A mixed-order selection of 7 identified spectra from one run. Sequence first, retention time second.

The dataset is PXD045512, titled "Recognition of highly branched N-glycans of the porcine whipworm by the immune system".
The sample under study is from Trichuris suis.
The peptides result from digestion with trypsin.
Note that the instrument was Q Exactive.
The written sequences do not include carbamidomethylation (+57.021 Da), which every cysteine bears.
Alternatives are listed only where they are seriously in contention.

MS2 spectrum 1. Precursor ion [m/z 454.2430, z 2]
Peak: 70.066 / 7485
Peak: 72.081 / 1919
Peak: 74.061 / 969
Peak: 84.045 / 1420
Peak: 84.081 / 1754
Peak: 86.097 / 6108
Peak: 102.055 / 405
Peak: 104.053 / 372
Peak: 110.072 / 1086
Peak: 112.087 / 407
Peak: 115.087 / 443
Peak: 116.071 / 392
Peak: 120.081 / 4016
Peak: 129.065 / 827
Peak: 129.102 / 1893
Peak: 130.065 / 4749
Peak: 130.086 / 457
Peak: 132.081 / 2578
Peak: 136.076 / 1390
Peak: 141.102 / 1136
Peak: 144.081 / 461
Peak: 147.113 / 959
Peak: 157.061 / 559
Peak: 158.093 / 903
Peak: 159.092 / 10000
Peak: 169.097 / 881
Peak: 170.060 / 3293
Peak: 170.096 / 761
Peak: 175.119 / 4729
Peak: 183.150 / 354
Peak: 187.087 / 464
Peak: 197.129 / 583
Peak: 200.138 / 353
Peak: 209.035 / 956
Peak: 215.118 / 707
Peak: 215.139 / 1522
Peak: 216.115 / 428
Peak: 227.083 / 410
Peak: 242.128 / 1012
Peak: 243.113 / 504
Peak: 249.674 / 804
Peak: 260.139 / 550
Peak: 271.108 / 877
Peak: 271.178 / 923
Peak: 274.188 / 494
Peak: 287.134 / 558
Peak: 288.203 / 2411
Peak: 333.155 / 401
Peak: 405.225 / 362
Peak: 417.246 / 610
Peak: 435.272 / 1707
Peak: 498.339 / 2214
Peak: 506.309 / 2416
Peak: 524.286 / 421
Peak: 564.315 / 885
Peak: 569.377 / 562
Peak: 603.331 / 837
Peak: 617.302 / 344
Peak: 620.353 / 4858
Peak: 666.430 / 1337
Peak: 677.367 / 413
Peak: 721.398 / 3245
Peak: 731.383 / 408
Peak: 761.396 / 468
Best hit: WTNAFLR
Estimated confidence: secure, 99%
Fragment matches: 74.061 = imm. T, 86.097 = imm. L/I, 112.087 = imm. R-NH3, 120.081 = imm. F, 158.093 = y1-NH3, 159.092 = imm. W, 175.119 = y1, 260.139 = a2, 271.178 = y2-NH3, 287.134 = int(TNA), 288.203 = y2, 333.155 = int(NAF), 435.272 = y3, 506.309 = y4, 603.331 = y5-NH3, 620.353 = y5, 721.398 = y6
Elution time: 30.2 minutes

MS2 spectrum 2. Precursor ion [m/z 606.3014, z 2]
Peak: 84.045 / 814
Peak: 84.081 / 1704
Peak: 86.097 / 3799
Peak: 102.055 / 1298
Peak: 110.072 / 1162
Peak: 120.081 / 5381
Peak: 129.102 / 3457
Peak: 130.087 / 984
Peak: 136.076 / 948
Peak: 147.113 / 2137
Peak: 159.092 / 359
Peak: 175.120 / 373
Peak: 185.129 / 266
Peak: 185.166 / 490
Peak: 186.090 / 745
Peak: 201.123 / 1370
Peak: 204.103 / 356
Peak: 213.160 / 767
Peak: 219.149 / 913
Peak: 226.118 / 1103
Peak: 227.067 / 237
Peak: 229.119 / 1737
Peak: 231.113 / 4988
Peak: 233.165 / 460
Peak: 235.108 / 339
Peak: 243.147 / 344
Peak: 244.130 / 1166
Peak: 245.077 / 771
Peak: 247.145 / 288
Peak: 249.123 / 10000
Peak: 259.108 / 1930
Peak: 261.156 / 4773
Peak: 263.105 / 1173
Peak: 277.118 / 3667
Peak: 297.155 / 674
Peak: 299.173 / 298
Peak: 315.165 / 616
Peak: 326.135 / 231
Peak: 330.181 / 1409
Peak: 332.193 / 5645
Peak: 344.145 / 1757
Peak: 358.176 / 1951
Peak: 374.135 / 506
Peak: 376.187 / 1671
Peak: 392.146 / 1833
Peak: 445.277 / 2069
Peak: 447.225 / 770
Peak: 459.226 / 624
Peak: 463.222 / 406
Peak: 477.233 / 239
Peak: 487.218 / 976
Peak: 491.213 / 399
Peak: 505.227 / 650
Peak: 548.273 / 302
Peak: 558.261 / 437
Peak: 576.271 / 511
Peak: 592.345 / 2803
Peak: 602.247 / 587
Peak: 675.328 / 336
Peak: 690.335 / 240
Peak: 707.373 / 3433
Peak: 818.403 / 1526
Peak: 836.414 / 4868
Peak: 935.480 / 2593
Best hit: EFVEDFLANK
Estimated confidence: secure, 99%
Fragment matches: 84.045 = imm. E-H2O, 84.081 = imm. K-NH3, 86.097 = imm. L/I, 102.055 = a1, 120.081 = imm. F, 129.102 = y1-H2O, 130.087 = y1-NH3, 147.113 = y1, 185.129 = int(LA), 201.123 = int(VE-CO), 219.149 = int(FV-CO), 227.067 = int(ED-H2O), 229.119 = int(VE), 235.108 = int(DF-CO), 243.147 = y2-H2O, 244.130 = y2-NH3, 245.077 = int(ED), 247.145 = int(FV), 249.123 = a2, 259.108 = b2-H2O, 261.156 = y2, 263.105 = int(DF), 277.118 = b2, 299.173 = int(LAN), 315.165 = y3-NH3, 326.135 = int(VED-H2O), 332.193 = y3, 344.145 = int(VED), 358.176 = b3-H2O, 374.135 = int(EDF-H2O), 376.187 = b3, 392.146 = int(EDF), 445.277 = y4, 447.225 = int(DFLA), 477.233 = a4, 487.218 = b4-H2O, 491.213 = int(FVED), 505.227 = b4, 592.345 = y5, 602.247 = b5-H2O, 707.373 = y6, 818.403 = y7-H2O, 836.414 = y7, 935.480 = y8
Elution time: 34.7 minutes

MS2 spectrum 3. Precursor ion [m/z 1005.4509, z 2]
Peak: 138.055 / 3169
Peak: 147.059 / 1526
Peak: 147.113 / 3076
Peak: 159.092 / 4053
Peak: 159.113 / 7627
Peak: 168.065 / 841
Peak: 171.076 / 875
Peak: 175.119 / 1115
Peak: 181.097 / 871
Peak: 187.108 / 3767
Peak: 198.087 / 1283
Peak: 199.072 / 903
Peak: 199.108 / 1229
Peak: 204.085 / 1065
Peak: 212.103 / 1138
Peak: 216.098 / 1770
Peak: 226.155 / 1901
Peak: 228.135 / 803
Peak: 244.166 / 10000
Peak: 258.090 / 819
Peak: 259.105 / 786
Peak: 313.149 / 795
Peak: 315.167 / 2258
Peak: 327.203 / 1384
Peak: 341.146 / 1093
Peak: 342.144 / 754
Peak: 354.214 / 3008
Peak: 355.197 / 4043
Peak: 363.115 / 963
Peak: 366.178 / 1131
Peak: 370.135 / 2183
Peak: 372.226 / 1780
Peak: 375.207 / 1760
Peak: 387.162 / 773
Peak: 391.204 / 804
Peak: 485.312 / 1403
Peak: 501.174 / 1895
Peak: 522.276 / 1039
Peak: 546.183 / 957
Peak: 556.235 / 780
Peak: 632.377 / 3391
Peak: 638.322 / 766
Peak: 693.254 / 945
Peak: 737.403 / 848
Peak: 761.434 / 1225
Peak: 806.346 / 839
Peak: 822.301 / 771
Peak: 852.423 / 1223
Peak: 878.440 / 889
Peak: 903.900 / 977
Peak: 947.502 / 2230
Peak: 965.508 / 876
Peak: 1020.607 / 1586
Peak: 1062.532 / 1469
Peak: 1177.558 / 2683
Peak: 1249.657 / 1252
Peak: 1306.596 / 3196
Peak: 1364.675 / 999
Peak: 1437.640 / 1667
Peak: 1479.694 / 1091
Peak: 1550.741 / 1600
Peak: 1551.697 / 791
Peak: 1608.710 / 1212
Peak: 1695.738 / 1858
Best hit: SVQSGNMEDDWEFLQPK
Estimated confidence: secure, 99%
Fragment matches: 147.113 = y1, 159.092 = imm. W, 159.113 = a2, 187.108 = b2, 198.087 = int(QS-H2O), 216.098 = int(QS), 226.155 = y2-H2O, 228.135 = int(VQ), 244.166 = y2, 259.105 = int(SGN), 315.167 = b3, 354.214 = y3-H2O, 355.197 = y3-NH3, 372.226 = y3, 387.162 = int(QSGN), 485.312 = y4, 546.183 = int(EDDW), 556.235 = b6-NH3, 632.377 = y5, 761.434 = y6, 903.900 = y15-NH3^2+, 947.502 = y7, 1062.532 = y8, 1177.558 = y9, 1306.596 = y10, 1437.640 = y11, 1551.697 = y12, 1608.710 = y13, 1695.738 = y14
Elution time: 35.6 minutes

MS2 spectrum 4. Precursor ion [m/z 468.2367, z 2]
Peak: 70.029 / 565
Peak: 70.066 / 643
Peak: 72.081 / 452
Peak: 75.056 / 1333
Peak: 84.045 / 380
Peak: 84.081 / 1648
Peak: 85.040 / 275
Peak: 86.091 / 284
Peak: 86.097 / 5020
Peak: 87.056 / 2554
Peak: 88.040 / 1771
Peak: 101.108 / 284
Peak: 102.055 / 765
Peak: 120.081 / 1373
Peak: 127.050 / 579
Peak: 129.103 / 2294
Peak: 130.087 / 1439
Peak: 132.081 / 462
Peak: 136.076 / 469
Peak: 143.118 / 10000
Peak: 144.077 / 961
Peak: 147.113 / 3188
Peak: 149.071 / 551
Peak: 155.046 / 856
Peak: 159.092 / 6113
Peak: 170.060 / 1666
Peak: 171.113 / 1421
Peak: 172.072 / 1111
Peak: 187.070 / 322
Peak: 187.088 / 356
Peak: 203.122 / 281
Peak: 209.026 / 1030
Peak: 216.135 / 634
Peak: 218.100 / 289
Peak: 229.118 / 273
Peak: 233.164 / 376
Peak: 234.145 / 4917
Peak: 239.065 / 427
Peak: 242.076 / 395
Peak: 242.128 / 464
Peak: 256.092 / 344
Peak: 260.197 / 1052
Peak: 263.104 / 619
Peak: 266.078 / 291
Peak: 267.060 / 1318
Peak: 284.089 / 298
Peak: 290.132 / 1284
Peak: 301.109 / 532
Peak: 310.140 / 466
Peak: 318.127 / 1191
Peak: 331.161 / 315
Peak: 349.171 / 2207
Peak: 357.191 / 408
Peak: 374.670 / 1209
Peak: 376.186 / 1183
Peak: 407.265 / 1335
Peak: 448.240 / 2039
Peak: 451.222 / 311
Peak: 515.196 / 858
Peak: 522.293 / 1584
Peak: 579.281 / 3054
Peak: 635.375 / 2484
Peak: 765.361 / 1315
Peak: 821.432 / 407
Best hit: GIWMVDSK
Estimated confidence: secure, 99%
Fragment matches: 72.081 = imm. V, 84.081 = imm. K-NH3, 86.097 = imm. L/I, 88.040 = imm. D, 101.108 = imm. K, 129.103 = y1-H2O, 130.087 = y1-NH3, 143.118 = a2, 147.113 = y1, 159.092 = imm. W, 171.113 = b2, 216.135 = y2-H2O, 234.145 = y2, 290.132 = int(WM-CO), 318.127 = int(WM), 331.161 = y3-H2O, 349.171 = y3, 357.191 = b3, 374.670 = y6-NH3^2+, 448.240 = y4, 579.281 = y5, 765.361 = y6
Elution time: 30.5 minutes

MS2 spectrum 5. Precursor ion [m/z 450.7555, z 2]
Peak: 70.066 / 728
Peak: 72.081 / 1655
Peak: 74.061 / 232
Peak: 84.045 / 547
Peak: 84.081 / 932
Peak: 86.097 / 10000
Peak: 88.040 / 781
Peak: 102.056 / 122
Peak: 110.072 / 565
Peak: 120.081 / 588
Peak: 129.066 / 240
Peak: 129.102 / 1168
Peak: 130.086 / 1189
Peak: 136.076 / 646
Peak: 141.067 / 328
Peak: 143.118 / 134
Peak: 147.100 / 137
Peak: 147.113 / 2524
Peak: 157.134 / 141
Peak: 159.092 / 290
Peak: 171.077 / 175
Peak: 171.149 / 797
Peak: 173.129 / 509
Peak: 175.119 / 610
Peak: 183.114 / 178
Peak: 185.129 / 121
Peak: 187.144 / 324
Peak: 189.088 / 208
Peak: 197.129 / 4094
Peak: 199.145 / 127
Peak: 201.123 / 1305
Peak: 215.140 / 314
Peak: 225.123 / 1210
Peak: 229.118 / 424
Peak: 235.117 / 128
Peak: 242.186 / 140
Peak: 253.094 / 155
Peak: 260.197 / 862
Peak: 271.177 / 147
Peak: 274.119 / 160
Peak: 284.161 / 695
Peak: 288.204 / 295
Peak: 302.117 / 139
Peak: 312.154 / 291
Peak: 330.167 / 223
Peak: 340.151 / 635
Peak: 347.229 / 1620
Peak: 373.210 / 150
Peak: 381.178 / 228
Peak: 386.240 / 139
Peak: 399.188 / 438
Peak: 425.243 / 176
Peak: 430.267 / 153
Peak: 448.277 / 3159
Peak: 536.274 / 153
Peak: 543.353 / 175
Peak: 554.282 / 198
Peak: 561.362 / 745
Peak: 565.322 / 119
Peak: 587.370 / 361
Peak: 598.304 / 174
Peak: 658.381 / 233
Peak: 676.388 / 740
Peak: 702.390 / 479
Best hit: [Gln->pyro-Glu]-QLDLTSIK
Estimated confidence: secure, 99%
Fragment matches: 74.061 = imm. T, 84.045 = a1, 84.081 = imm. K-NH3, 86.097 = imm. L/I, 88.040 = imm. D, 129.102 = y1-H2O, 130.086 = y1-NH3, 147.113 = y1, 171.077 = int(TS-H2O), 173.129 = int(SI-CO), 183.114 = int(SI-H2O), 187.144 = int(LT-CO), 189.088 = int(TS), 197.129 = a2, 201.123 = int(SI), 215.140 = int(LT), 225.123 = b2, 229.118 = int(LD), 242.186 = y2-H2O, 260.197 = y2, 312.154 = a3, 330.167 = int(DLT), 340.151 = b3, 347.229 = y3, 430.267 = y4-H2O, 448.277 = y4, 536.274 = b5-H2O, 543.353 = y5-H2O, 554.282 = b5, 561.362 = y5, 658.381 = y6-H2O, 676.388 = y6
Elution time: 36.0 minutes

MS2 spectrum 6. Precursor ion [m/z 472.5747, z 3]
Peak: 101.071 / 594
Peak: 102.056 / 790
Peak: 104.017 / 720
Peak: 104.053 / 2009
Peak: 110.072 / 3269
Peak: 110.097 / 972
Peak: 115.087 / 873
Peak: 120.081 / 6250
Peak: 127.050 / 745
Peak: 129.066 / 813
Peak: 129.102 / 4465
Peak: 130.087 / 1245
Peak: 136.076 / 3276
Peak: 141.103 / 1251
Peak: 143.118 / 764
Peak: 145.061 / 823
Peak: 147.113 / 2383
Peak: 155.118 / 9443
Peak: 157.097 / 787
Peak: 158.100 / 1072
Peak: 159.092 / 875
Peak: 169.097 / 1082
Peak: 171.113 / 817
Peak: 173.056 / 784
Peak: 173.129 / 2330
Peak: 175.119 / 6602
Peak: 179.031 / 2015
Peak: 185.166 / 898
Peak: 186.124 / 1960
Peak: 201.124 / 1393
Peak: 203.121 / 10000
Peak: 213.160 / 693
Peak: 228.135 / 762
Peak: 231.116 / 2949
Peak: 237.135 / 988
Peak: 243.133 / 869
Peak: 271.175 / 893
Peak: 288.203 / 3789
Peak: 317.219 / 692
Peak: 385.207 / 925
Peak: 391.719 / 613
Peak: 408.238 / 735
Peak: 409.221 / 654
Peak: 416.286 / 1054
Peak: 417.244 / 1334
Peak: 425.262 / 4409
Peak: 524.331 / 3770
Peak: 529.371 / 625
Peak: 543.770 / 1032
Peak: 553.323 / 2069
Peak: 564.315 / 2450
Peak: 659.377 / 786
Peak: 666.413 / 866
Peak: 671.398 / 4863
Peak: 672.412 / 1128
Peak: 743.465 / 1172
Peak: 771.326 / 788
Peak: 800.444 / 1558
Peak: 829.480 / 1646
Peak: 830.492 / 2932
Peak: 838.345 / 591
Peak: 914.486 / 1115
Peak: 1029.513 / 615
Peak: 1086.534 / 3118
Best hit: VMVGDNEFVHLR
Estimated confidence: secure, 99%
Fragment matches: 102.056 = imm. E, 104.053 = imm. M, 110.072 = imm. H, 120.081 = imm. F, 129.102 = int(VG-CO), 145.061 = int(GD-CO), 157.097 = int(VG), 173.056 = int(GD), 175.119 = y1, 203.121 = a2, 231.116 = b2, 237.135 = int(VH), 271.175 = y2-NH3, 288.203 = y2, 391.719 = y6-H2O^2+, 408.238 = y3-NH3, 425.262 = y3, 524.331 = y4, 543.770 = y9^2+, 671.398 = y5, 800.444 = y6, 914.486 = y7, 1029.513 = y8, 1086.534 = y9
Elution time: 30.1 minutes

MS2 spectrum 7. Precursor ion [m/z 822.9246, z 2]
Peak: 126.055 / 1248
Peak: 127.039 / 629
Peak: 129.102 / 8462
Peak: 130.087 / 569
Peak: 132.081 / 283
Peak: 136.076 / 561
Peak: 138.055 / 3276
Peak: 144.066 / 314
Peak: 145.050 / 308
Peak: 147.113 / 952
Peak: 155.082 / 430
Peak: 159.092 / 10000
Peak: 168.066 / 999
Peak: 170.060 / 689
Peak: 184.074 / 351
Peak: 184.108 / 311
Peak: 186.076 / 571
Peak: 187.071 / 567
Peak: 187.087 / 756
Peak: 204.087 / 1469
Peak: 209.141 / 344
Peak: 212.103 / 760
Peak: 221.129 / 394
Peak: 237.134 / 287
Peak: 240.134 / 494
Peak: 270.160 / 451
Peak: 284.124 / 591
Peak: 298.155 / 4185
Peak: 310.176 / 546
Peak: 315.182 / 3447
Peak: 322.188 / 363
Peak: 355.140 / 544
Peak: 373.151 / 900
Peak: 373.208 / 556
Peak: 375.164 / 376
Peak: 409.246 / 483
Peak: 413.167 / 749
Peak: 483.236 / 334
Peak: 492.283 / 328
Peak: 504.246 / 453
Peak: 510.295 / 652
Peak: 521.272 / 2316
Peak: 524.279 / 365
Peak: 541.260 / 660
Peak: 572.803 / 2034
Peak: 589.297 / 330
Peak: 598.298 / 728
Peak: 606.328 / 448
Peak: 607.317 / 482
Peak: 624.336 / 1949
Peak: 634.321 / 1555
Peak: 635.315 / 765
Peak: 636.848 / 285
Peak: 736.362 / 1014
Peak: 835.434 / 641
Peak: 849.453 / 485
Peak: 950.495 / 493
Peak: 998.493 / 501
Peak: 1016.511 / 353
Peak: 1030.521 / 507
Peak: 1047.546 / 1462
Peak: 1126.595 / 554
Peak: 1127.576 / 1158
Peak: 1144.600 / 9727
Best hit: GEWKPPTITNPNYK
Estimated confidence: secure, 99%
Fragment matches: 129.102 = y1-H2O, 130.087 = y1-NH3, 136.076 = imm. Y, 147.113 = y1, 159.092 = imm. W, 184.108 = int(NP-CO), 187.071 = b2, 212.103 = int(NP), 310.176 = y2, 315.182 = int(WK), 355.140 = b3-H2O, 373.151 = b3, 375.164 = int(PNY), 409.246 = int(PPTI), 483.236 = b4-H2O, 504.246 = y4-NH3, 510.295 = int(PPTIT), 521.272 = y4, 524.279 = y9^2+, 572.803 = y10^2+, 598.298 = b5, 624.336 = int(PPTITN), 635.315 = y5, 636.848 = y11^2+, 736.362 = y6, 849.453 = y7, 950.495 = y8, 1030.521 = y9-NH3, 1047.546 = y9, 1126.595 = y10-H2O, 1127.576 = y10-NH3, 1144.600 = y10
Elution time: 27.9 minutes